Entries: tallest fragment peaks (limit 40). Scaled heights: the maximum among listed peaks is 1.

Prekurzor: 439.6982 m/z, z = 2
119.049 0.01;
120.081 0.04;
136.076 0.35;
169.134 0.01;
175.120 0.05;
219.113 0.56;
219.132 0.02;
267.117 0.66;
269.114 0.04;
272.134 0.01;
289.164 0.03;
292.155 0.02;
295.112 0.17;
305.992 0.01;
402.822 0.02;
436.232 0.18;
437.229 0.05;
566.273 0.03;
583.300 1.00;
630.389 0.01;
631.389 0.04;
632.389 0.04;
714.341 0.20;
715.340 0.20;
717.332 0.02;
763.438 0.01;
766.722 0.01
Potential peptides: {"YMFFNR via the M+1 peak": 0.85}
Formula: C42H56N10O9S
Theoretical neutral mass: 876.3952 Da
Matched intensity: 77%
Cleavages seen: 5 of 5
Protein match: Pre-rRNA-processing protein TSR1 homolog (TSR1, Q2NL82)
Location: 715-720
Observed mass: 877.382 Da (M+1 peak)
Residues the ladder does not order: none
Assigned peaks:
ion	m/z
imm F	120.081
imm Y	136.076
y1+	175.120
a2+	267.117
y2-NH3+	272.134
y2+	289.164
y4++	292.155
b2+	295.112
y3+	436.232
y4-NH3+	566.273
y4+	583.300
y5+	714.341
y5+ iso1	715.340

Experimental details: Source organism: Homo sapiens. Digestion: trypsin. Fragmented using HCD.